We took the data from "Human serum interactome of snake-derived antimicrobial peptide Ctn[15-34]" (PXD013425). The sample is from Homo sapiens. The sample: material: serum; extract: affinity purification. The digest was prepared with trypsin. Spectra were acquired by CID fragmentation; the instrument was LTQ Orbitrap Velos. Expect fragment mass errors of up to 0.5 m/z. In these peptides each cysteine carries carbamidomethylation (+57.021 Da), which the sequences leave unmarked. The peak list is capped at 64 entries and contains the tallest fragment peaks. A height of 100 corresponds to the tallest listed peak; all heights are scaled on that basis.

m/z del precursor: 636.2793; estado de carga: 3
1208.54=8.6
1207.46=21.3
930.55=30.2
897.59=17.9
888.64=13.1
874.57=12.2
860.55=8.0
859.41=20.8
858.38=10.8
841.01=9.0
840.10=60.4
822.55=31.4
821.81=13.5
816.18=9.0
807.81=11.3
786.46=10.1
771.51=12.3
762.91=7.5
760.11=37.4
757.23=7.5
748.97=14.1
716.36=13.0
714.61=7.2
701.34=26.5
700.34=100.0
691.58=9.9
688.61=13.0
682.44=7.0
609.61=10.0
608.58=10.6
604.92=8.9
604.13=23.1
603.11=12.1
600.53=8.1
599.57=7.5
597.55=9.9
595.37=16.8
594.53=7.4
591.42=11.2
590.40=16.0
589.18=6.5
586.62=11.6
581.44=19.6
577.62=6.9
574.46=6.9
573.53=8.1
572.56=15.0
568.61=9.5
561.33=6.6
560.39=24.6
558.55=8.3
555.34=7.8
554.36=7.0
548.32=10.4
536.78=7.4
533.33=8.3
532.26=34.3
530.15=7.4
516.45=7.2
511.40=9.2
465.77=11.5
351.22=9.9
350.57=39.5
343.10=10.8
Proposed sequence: LS(fo)CSYSHWSAPAPQCK - 0.75; or (fo)-LSCSYSHWSAPAPQCK - 0.05
The site of the modification is ambiguous.
Protein: C4b-binding protein alpha chain (C4BPA, P04003)
Location: 466-481
Observed mass: 1905.816 Da
Annotated peaks for the first candidate: 516.45 -> b8-H2O²⁺, 532.26 -> y4, 533.33 -> y4 13C, 568.61 -> b9²⁺, 595.37 -> b10-H2O²⁺, 604.13 -> b10²⁺, 682.44 -> y6-H2O, 688.61 -> b12²⁺, 700.34 -> y6, 701.34 -> y6 13C, 716.36 -> y12²⁺, 760.11 -> y13²⁺, 771.51 -> y7, 840.10 -> y14²⁺, 858.38 -> y8, 897.59 -> y15²⁺, 1207.46 -> b10, 1208.54 -> b10 13C